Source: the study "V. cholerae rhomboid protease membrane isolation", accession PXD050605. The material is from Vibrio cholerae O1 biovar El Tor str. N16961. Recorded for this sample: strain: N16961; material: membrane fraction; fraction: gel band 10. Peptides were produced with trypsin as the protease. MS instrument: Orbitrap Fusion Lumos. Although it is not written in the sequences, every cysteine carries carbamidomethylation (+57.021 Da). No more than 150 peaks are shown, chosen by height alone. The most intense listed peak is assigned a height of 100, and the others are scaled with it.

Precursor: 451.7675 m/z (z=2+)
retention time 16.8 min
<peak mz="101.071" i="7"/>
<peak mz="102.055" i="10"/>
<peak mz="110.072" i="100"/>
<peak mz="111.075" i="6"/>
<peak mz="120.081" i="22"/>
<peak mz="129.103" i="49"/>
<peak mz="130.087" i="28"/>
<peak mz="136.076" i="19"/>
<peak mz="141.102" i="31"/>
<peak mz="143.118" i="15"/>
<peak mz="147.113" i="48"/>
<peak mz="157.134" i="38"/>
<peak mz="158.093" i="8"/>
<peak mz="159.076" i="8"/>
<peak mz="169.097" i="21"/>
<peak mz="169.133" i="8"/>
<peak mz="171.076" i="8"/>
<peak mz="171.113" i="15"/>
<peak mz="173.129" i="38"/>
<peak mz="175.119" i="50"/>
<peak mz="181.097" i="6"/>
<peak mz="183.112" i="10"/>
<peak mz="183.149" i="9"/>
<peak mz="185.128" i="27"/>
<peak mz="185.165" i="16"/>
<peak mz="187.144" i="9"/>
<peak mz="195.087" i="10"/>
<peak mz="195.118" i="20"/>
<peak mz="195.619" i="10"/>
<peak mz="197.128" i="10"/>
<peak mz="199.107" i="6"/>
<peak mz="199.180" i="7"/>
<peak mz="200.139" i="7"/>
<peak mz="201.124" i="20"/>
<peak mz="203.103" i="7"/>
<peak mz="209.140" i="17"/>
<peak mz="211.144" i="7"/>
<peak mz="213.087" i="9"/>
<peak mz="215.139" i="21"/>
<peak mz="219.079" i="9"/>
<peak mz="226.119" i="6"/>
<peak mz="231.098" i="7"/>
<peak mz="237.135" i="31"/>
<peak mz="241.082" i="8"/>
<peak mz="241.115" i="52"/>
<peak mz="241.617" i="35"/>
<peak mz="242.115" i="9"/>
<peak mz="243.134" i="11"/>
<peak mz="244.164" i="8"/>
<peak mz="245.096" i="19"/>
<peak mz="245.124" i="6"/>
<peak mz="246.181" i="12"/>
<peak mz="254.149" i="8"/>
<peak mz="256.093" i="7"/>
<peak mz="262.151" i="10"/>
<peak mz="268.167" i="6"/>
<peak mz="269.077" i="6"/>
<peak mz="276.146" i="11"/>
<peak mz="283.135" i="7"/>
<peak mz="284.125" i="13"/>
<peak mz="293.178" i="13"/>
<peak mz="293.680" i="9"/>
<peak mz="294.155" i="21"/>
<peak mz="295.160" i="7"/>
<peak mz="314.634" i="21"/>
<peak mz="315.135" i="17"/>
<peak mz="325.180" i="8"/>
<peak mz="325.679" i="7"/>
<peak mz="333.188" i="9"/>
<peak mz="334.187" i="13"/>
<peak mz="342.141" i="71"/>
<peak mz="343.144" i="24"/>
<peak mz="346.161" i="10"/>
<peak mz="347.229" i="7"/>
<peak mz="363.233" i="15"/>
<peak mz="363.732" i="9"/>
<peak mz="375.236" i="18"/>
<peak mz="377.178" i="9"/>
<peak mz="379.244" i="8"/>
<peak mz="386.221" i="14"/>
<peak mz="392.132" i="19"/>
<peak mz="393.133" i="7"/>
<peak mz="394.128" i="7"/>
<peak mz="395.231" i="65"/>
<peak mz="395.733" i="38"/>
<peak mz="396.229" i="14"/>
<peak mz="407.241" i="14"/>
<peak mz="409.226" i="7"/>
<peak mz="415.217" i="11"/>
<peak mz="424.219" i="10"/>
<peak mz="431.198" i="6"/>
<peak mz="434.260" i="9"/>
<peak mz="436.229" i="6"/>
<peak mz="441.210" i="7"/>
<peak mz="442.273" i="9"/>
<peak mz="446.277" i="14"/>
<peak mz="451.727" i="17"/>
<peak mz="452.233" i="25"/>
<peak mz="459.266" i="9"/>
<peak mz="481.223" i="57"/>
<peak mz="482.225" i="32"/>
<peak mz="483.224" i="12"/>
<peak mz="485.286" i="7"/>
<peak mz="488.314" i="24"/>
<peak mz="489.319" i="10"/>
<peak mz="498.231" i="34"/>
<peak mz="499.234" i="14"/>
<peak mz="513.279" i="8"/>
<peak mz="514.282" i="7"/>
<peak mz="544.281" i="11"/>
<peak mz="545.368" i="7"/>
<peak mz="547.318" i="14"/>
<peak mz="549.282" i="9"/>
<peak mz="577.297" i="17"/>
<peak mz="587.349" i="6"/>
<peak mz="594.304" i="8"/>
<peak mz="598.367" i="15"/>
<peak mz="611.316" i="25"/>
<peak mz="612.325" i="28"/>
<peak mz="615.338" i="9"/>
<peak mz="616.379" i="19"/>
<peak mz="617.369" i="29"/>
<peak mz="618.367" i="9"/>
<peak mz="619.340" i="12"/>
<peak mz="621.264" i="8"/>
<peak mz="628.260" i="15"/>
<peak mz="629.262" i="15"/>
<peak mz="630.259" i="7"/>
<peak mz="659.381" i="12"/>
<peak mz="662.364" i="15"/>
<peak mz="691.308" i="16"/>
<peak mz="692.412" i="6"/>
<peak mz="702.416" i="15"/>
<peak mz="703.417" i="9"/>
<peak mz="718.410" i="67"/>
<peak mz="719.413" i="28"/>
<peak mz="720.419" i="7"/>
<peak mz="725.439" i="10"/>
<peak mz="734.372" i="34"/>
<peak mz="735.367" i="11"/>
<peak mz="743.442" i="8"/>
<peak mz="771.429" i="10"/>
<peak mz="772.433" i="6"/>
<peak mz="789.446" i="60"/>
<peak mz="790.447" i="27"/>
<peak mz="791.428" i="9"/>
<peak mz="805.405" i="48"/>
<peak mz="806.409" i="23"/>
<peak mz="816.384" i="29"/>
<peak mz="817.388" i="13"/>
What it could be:
* IATEILSR [near certain, 99%]
Mods: none
Calculated mass: 901.5233 Da
Precursor error: -3.1 ppm
Species: Vibrio cholerae
Observed mass: 901.520 Da
Ions assigned: 102.06 is Imm-E; 157.13 is a2; 158.09 is y1-NH3; 175.12 is y1; 185.13 is b2; 245.12 is y2-NH3; 262.15 is y2; 268.17 is b3-H2O; 375.24 is y3; 386.22 is y7-H2O^2+; 395.23 is y7^2+; 395.73 is y7^2+ isotope; 415.22 is b4; 488.31 is y4; 489.32 is y4 isotope; 617.37 is y5; 618.37 is y5 isotope; 718.41 is y6; 719.41 is y6 isotope; 720.42 is y6 2nd isotope; 771.43 is y7-H2O; 772.43 is y7-H2O isotope; 789.45 is y7; 790.45 is y7 isotope
Further peaks fit a co-eluting peptide: HVPM(+15.99)M(+15.99)LIGVHGE/3 at m/z 451.22, with 237.14 is b2; 334.19 is b3; 342.14 is y3; 441.21 is y4; 481.22 is b4; 498.23 is y5; 611.32 is y6; 628.26 is b5